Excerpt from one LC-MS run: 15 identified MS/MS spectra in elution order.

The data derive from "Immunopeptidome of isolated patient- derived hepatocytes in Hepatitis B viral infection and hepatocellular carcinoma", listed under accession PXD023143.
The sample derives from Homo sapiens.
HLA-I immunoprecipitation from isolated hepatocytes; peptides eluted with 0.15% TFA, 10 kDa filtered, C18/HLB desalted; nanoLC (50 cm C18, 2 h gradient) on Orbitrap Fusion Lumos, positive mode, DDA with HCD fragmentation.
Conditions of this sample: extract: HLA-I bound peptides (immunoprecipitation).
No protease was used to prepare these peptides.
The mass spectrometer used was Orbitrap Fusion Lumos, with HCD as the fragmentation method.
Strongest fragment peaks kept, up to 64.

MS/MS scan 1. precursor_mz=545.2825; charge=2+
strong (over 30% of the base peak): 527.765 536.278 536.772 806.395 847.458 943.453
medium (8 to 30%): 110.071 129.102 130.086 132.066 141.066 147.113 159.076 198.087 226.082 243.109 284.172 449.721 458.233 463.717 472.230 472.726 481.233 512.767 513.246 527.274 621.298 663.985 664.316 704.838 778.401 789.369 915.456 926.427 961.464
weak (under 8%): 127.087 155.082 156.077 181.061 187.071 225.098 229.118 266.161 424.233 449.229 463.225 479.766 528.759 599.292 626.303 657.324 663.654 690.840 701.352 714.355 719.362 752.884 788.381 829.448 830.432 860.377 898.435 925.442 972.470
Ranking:
* QNPRFYHK (prob. 0.90)
Mods: none | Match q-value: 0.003
What each peak is: immonium H (110.071); y1-H2O (129.102); y1-NH3 (130.086); y1 (147.113); b2-H2O (225.098); b2-NH3 (226.082); b2 (243.109); y2-H2O (266.161); y2 (284.172); y6++ (424.233); b7-H2O++ (463.225); b7-NH3++ (463.717); b7++ (472.230); precursor-H2O++ (536.278); precursor-NH3++ (536.772); b5-NH3 (626.303); internal-PRFYH (701.352); a6 (778.401); b6-H2O (788.381); b6-NH3 (789.369); b6 (806.395); y6-NH3 (830.432); y6 (847.458); a7 (915.456); b7-H2O (925.442); b7-NH3 (926.427); b7 (943.453)

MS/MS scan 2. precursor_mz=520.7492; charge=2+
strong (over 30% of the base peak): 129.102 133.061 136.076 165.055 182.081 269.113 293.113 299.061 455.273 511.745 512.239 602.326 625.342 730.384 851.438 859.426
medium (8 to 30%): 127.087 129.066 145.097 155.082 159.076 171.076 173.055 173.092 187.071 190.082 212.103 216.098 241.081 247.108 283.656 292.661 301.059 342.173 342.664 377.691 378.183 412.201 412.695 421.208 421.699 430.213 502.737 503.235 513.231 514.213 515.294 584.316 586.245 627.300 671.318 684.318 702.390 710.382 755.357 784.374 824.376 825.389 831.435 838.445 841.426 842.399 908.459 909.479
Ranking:
* QQHHLGASY (prob. 0.90)
Mods: none | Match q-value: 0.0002
What each peak is: immonium Y (136.076); y1 (182.081); internal-GAS (216.098); y2 (269.113); b6-H2O++ (342.173); b6-NH3++ (342.664); b7-H2O++ (377.691); b7-NH3++ (378.183); b8-H2O++ (421.208); b8-NH3++ (421.699); b8++ (430.213); precursor-H2O++ (511.745); precursor-NH3++ (512.239); b4-H2O (513.231); b4-NH3 (514.213); b5-NH3 (627.300); b6-NH3 (684.318); b7-NH3 (755.357); y7 (784.374)

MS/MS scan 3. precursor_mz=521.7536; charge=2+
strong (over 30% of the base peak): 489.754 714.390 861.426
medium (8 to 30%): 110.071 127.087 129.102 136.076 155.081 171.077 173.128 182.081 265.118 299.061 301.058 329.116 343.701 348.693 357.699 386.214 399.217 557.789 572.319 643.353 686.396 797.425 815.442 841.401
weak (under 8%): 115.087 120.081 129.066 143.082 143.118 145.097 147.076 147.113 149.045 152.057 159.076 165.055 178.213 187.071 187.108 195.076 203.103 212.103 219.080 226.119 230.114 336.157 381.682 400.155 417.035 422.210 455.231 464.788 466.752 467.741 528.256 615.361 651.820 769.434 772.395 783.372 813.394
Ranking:
* TQRVSAAM(+15.99)Y (prob. 0.99)
Mods: oxidation on M8 | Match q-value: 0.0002
What each peak is: internal-AA-CO (115.087); immonium Y (136.076); internal-AA (143.082); internal-SA (159.076); y1 (182.081); internal-VS (187.108); b2-H2O (212.103); internal-AM(+15.99) (219.080); b2 (230.114); y2-CH4SO (265.118); y2 (329.116); y3-CH4SO (336.157); b7-H2O++ (348.693); b7++ (357.699); b3 (386.214); y3 (400.155); b8-H2O++ (422.210); precursor-CH4SO++ (489.754); b5 (572.319); a6 (615.361); b6 (643.353); a7 (686.396); b7 (714.390); b8-CH4SO (797.425); y7 (813.394); b8 (861.426)

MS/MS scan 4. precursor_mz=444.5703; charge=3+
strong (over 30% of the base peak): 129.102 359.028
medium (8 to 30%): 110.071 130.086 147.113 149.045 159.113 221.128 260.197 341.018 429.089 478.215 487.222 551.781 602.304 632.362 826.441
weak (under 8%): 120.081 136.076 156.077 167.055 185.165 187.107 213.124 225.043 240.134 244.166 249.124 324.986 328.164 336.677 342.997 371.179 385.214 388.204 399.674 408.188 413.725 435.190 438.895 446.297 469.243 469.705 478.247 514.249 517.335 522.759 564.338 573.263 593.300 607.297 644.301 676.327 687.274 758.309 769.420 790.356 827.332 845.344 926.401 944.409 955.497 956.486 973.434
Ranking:
* KTFEGHDASVLK (prob. 0.99)
Mods: none | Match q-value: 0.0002
What each peak is: immonium H (110.071); immonium F (120.081); y1-H2O (129.102); y1-NH3 (130.086); y1 (147.113); b2-NH3 (213.124); y2 (260.197); y7++ (385.214); b7-NH3++ (399.674); b7++ (408.188); y8++ (413.725); b8-NH3++ (435.190); precursor-NH3+++ (438.895); y4 (446.297); y9-H2O++ (469.243); b9-H2O++ (478.215); y9++ (478.247); b9++ (487.222); y5 (517.335); y10++ (551.781); b11++ (593.300); y11++ (602.304); y6 (632.362); y7 (769.420); y8 (826.441); b9 (973.434)

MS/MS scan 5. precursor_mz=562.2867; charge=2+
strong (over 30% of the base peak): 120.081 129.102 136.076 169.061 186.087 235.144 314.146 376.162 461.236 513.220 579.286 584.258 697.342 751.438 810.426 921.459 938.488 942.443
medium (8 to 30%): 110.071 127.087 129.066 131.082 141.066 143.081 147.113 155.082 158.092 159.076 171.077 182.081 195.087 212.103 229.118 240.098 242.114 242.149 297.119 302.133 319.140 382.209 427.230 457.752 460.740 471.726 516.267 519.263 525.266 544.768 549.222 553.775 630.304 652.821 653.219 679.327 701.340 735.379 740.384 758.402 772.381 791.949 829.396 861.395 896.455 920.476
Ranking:
* GQQLLAHGHY (prob. 0.99)
Mods: none | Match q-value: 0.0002
What each peak is: immonium H (110.071); immonium Y (136.076); a2 (158.092); b2-NH3 (169.061); y1 (182.081); b2 (186.087); internal-HG (195.087); internal-QL (242.149); b3-NH3 (297.119); b3 (314.146); y2 (319.140); y3 (376.162); b4 (427.230); y8-NH3++ (461.236); y4 (513.220); y9-NH3++ (525.266); precursor-NH3++ (553.775); y5 (584.258); y6 (697.342); y7 (810.426); y8-NH3 (921.459); y8 (938.488)

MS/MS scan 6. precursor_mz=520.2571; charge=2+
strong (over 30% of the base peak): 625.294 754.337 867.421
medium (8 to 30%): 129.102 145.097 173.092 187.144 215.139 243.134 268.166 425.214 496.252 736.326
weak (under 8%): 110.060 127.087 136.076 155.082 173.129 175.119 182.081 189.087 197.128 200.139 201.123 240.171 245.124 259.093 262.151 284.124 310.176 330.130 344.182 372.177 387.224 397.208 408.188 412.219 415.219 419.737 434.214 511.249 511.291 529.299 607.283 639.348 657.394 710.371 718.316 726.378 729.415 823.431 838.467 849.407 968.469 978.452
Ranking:
* ATIEEAYSR (prob. 0.99)
Mods: none | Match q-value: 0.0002
What each peak is: immonium Y (136.076); a2 (145.097); b2-H2O (155.082); b2 (173.092); y1 (175.119); internal-TI-CO (187.144); internal-TI-H2O (197.128); internal-TI (215.139); internal-IE (243.134); y2-NH3 (245.124); internal-EE (259.093); y2 (262.151); b3-H2O (268.166); internal-EEA (330.130); internal-TIE (344.182); internal-IEE (372.177); a4 (387.224); b4-H2O (397.208); y3-NH3 (408.188); b4 (415.219); y3 (425.214); y7++ (434.214); y4 (496.252); precursor-H2O++ (511.249); y5-H2O (607.283); y5 (625.294); y6-H2O (736.326); y6 (754.337); y7-H2O (849.407); y7 (867.421); y8 (968.469)

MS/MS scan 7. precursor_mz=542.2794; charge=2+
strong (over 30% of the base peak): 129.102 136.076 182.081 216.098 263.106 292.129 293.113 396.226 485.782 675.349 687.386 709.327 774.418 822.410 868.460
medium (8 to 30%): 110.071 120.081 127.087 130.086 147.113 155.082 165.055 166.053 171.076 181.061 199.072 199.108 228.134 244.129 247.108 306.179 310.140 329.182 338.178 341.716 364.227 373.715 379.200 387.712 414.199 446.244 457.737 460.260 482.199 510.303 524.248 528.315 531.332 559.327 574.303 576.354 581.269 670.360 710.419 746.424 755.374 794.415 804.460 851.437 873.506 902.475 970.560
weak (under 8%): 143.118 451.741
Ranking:
* SQLKAM(+15.99)VQY (prob. 0.99)
Mods: oxidation on M6 | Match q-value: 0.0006
What each peak is: immonium Y (136.076); y1 (182.081); b2-NH3 (199.072); b2 (216.098); y2-H2O (292.129); y2-NH3 (293.113); y2 (310.140); b3 (329.182); b6++ (338.178); b7-NH3++ (379.200); b7++ (387.712); internal-KAM(+15.99)V (446.244); b8++ (451.741); internal-LKAM(+15.99) (460.260); b5-H2O (510.303); b5 (528.315); b6 (675.349); b7-CH4SO (710.419); a7 (746.424); y6 (755.374); b7 (774.418); y7-CH4SO (804.460); y7-NH3 (851.437); y7 (868.460); b8 (902.475)

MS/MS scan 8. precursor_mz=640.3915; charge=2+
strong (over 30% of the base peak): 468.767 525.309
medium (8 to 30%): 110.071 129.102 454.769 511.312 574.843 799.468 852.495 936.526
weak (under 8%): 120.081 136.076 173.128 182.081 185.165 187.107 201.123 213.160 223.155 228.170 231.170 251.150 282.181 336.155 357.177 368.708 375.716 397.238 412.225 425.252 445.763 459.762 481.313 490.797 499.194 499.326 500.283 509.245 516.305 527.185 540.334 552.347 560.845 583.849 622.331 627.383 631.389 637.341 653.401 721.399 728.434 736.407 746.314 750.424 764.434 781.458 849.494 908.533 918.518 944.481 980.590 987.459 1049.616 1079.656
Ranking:
* LSVKAQTAHIVL (prob. 0.99)
Mods: none | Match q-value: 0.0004
What each peak is: immonium H (110.071); a2 (173.128); internal-SV (187.107); b2 (201.123); y2-H2O (213.160); internal-HI-CO (223.155); internal-VK (228.170); y2 (231.170); internal-HI (251.150); b3-H2O (282.181); b9-H2O++ (459.762); b9++ (468.767); y4 (481.313); y9++ (490.797); b5 (499.326); b10-H2O++ (516.305); b10++ (525.309); y10++ (540.334); y5 (552.347); b11++ (574.843); y11++ (583.849); b6 (627.383); precursor-H2O++ (631.389); y6 (653.401); b7 (728.434); y7-NH3 (764.434); y7 (781.458); b8 (799.468); y8 (852.495); a9 (908.533); b9-H2O (918.518); b9 (936.526); y9 (980.590); b10 (1049.616); y10 (1079.656)

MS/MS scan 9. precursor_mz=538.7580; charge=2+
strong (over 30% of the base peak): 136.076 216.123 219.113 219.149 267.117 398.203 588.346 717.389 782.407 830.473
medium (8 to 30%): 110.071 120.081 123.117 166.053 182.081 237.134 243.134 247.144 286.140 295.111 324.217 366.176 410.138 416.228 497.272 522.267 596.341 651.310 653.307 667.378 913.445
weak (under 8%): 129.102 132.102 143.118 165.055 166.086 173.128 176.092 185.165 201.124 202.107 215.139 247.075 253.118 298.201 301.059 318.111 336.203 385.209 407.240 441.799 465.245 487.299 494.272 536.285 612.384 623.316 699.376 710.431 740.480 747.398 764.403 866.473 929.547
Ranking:
* YMDAVVHEI (prob. 0.99)
Mods: none | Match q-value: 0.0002
What each peak is: immonium H (110.071); y1 (132.102); immonium Y (136.076); y2-H2O (243.134); a2 (267.117); internal-DAV (286.140); b2 (295.111); internal-MDA (318.111); internal-VVH (336.203); internal-VHE (366.176); internal-DAVV (385.209); y3 (398.203); internal-AVVH (407.240); b3 (410.138); internal-VVHE (465.245); y4 (497.272); y5 (596.341); y6 (667.378); y7 (782.407); y8 (913.445)
Probable second peptide in the scan: FVIETARQL (2+, m/z 538.81): b2 (247.144); y4 (487.299); y5 (588.346); y6 (717.389); y7 (830.473); y8 (929.547)

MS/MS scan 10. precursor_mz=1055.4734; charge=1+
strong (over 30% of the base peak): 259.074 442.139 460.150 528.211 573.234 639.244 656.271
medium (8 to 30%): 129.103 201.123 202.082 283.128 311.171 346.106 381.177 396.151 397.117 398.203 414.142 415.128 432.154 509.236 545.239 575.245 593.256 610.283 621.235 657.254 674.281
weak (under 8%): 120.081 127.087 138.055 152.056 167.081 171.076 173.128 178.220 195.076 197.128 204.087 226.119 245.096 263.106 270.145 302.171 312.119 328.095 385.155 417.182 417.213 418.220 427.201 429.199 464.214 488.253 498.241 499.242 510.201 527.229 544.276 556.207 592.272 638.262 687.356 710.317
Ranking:
* (-17.03)-QM(+15.99)SNITVTY (prob. 0.99)
Mods: cyclisation to pyroglutamate on the N-terminus and oxidation on M2 | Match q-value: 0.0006
What each peak is: internal-TV-CO (173.128); b2-CH4SO (195.076); internal-TV (201.123); internal-SN (202.082); b2 (259.074); y2 (283.128); internal-TVT (302.171); b3 (346.106); b4-CH4SO (396.151); a4 (432.154); b4-H2O (442.139); b4 (460.150); b5-CH4SO (509.236); a5 (545.239); b5-NH3 (556.207); b5 (573.234); b6-CH4SO (610.283); b6-H2O (656.271); b6-NH3 (657.254); b6 (674.281)

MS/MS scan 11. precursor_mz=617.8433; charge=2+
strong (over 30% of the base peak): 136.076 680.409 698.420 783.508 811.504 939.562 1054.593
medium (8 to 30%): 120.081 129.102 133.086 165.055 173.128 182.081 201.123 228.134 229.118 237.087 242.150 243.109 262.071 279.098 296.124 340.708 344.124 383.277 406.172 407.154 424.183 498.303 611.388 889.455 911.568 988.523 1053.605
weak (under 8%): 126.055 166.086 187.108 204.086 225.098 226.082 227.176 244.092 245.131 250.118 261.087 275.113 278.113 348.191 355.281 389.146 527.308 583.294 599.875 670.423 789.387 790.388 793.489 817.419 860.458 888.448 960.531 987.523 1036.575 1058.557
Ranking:
* RLIDLSIQNY (prob. 0.99)
Mods: none | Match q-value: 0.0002
What each peak is: immonium Y (136.076); internal-LS-CO (173.128); y1 (182.081); internal-LS (201.123); internal-LI (227.176); internal-ID (229.118); internal-IQ (242.150); internal-QN (243.109); y2-H2O (278.113); y2-NH3 (279.098); y2 (296.124); b6-H2O++ (340.708); a3 (355.281); b3 (383.277); y3-H2O (406.172); y3-NH3 (407.154); y3 (424.183); b4 (498.303); b9++ (527.308); b5 (611.388); a6 (670.423); b6-H2O (680.409); b6 (698.420); a7 (783.508); b7-H2O (793.489); b7 (811.504); a8 (911.568); b8 (939.562); b9-NH3 (1036.575); b9 (1053.605)

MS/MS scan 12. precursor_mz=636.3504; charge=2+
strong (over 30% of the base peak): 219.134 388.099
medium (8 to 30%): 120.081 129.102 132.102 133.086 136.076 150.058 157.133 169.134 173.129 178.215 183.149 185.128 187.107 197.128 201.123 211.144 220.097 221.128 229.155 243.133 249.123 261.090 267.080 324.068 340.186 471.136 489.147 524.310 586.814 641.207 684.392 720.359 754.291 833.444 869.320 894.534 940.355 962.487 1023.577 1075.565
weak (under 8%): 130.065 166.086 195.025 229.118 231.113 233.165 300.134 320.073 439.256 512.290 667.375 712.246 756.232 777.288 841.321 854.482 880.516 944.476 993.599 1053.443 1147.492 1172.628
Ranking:
* VPLELAKEIEM (prob. 0.99)
Mods: none | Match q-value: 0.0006
What each peak is: y1 (150.058); a2 (169.134); b2 (197.128); y2-H2O (261.090); internal-PLE (340.186); b4 (439.256); internal-PLELA (524.310); y10++ (586.814); y6 (720.359); y7 (833.444); b8 (880.516); y8-H2O (944.476); y8 (962.487); b9 (993.599); y9 (1075.565); y10 (1172.628)

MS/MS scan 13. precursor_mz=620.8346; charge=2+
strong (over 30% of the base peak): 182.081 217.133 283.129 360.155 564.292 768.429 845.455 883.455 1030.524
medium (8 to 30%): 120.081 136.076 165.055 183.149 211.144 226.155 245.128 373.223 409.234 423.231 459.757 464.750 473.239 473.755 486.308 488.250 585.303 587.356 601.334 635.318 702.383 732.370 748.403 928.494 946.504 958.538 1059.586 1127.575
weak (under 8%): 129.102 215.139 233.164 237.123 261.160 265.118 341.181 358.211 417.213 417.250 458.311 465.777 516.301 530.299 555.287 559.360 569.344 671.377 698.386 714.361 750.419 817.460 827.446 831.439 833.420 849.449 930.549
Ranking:
* IPFDPKFITY (prob. 0.99)
Mods: none | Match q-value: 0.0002
What each peak is: immonium F (120.081); immonium Y (136.076); y1 (182.081); a2 (183.149); b2 (211.144); internal-IT (215.139); internal-PF-CO (217.133); internal-PK (226.155); internal-FI-CO (233.164); internal-PF (245.128); internal-FI (261.160); y2-H2O (265.118); y2 (283.129); b6-NH3++ (341.181); b3 (358.211); internal-PFD (360.155); internal-PKF (373.223); b7++ (423.231); b4 (473.239); internal-PKFI (486.308); internal-FDPK (488.250); b9++ (530.299); y9-H2O++ (555.287); y9++ (564.292); internal-PFDPK (585.303); internal-PKFIT (587.356); y5 (671.377); b6 (698.386); internal-PFDPKF (732.370); y6-H2O (750.419); y6 (768.429); a7 (817.460); b7-H2O (827.446); b7 (845.455); y7 (883.455); a8 (930.549); b8 (958.538); y8 (1030.524); b9 (1059.586); y9 (1127.575)

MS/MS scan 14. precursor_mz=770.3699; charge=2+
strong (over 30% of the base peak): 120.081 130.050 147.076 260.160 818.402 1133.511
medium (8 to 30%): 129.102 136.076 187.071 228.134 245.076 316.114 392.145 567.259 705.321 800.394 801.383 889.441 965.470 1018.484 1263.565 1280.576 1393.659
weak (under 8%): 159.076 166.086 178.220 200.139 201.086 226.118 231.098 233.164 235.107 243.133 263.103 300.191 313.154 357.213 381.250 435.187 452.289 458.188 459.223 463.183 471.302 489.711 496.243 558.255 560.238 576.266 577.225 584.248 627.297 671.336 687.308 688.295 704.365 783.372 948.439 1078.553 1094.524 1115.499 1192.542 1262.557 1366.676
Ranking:
* ADEFNKLAEDFLQ (prob. 0.99)
Mods: none | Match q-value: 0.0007
What each peak is: immonium F (120.081); y1-NH3 (130.050); y1 (147.076); a2 (159.076); b2 (187.071); internal-AE (201.086); internal-DF-CO (235.107); y2-NH3 (243.133); internal-DE (245.076); y2 (260.160); internal-DF (263.103); b3 (316.114); internal-DEF (392.145); a4 (435.187); b4 (463.183); b10-H2O++ (558.255); b10++ (567.259); b5 (577.225); b6-H2O (687.308); b6-NH3 (688.295); b6 (705.321); b7-H2O (800.394); b7-NH3 (801.383); b7 (818.402); b8 (889.441); b9 (1018.484); b10-H2O (1115.499); b10 (1133.511); b11-H2O (1262.557); b11 (1280.576); b12 (1393.659)

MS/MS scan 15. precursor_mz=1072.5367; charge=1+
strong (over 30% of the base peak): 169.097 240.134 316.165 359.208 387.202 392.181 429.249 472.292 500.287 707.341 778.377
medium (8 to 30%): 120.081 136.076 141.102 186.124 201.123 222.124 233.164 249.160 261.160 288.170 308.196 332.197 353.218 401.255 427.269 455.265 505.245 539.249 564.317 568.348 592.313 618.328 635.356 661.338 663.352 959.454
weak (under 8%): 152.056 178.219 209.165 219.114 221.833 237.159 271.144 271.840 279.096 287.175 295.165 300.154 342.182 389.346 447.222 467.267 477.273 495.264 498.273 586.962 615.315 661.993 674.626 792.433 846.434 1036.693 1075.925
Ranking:
* APAFLYDIY (prob. 0.99)
Mods: none | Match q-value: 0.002
What each peak is: immonium F (120.081); immonium Y (136.076); a2 (141.102); b2 (169.097); b3 (240.134); y2 (295.165); internal-PAF (316.165); internal-AFL (332.197); a4 (359.208); b4 (387.202); y3-H2O (392.181); internal-PAFL (429.249); a5 (472.292); internal-AFLY (495.264); b5 (500.287); internal-FLYD (539.249); internal-PAFLY (592.313); a6 (635.356); b6 (663.352); internal-PAFLYD (707.341); b7 (778.377)